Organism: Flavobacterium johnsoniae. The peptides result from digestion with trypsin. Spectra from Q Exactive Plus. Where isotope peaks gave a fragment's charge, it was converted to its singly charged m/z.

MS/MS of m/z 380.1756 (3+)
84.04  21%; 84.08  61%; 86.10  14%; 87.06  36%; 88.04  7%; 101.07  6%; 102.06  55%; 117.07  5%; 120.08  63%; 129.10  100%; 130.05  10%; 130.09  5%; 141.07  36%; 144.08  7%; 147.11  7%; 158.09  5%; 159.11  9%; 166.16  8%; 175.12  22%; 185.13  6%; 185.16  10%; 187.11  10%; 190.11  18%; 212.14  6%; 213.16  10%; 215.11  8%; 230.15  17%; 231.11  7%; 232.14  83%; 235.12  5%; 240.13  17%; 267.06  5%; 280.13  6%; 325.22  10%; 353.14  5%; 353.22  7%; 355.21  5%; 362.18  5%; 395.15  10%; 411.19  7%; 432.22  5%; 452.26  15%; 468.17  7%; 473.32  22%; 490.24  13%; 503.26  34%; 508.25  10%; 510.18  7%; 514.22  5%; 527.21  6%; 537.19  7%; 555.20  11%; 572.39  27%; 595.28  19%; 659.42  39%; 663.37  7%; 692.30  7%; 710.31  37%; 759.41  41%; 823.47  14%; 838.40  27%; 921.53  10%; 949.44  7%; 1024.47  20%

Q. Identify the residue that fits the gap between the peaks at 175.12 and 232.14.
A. The gap is 57.02, which matches glycine (G), residue mass 57.02.

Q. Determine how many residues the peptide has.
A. 10 residues long.

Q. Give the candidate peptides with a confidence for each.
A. NGEKDSEFGR
How sure: very high

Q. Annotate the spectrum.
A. 84.04 (Imm-E-H2O), 84.08 (Imm-K-NH3), 87.06 (a1), 88.04 (Imm-D), 102.06 (Imm-E), 120.08 (Imm-F), 144.08 (a2), 158.09 (y1-NH3), 175.12 (y1), 190.11 (y3(2+)), 215.11 (y2-NH3), 232.14 (y2), 362.18 (y3-NH3), 411.19 (b4-H2O), 490.24 (y4-H2O), 508.25 (y4), 527.21 (b5-NH3), 595.28 (y5), 692.30 (y6-H2O), 710.31 (y6), 838.40 (y7), 949.44 (y8-H2O), 1024.47 (y9)

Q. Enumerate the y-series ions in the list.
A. y1, y2, y3, y4, y5, y6, y7 and y9.

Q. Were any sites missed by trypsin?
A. The chain stayed uncut after K4, which makes 1.